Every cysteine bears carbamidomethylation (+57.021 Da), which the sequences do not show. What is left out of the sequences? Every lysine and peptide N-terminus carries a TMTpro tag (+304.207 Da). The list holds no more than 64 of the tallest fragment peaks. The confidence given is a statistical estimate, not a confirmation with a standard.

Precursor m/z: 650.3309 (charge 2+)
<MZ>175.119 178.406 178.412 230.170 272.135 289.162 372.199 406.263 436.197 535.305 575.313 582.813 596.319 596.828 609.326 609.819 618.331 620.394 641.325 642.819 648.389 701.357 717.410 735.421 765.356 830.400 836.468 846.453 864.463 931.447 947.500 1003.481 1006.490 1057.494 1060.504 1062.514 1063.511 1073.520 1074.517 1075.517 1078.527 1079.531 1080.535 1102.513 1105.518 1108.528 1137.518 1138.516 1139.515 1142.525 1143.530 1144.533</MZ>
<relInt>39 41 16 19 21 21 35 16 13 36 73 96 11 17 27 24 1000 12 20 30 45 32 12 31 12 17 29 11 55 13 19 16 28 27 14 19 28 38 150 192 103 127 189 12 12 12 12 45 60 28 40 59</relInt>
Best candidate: TEISEM[+15.9949]NR
How sure: highly likely
Chemical formula: C46[13C]7H91N13[15N]2O20S | Calculated monoisotopic mass: 1298.6461 Da | Species: Homo sapiens | Neutral mass: 1298.647 Da | Order not fixed by the main ion series: none
Annotated peaks: 618.331 = prec-CH4SO++; 864.463 = b5; 648.389 = b3; 175.119 = y1; 535.305 = b2; 372.199 = y3-CH4SO; 701.357 = y6-CH4SO; 735.421 = b4; 836.468 = a5; 272.135 = y2-NH3; 289.162 = y2; 641.325 = prec-H2O++; 947.500 = b6-CH4SO; 830.400 = y7-CH4SO; 406.263 = b1; 436.197 = y3; 620.394 = a3; 717.410 = b4-H2O; 765.356 = y6; 846.453 = b5-H2O

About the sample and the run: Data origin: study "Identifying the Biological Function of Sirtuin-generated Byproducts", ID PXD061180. Origin (species): Homo sapiens. Sample details: strain: HCT116; material: cell lysate; extract: soluble fraction after 48-58 °C heat gradient; multiplexed treatments: water control, O-acetyl-ADP-ribose, ADP-ribose, nicotinamide, NAD, AMP (1 mM each). Digestion enzyme: trypsin. The peptide ions were fragmented by HCD; the mass spectrometer was Orbitrap Fusion Lumos.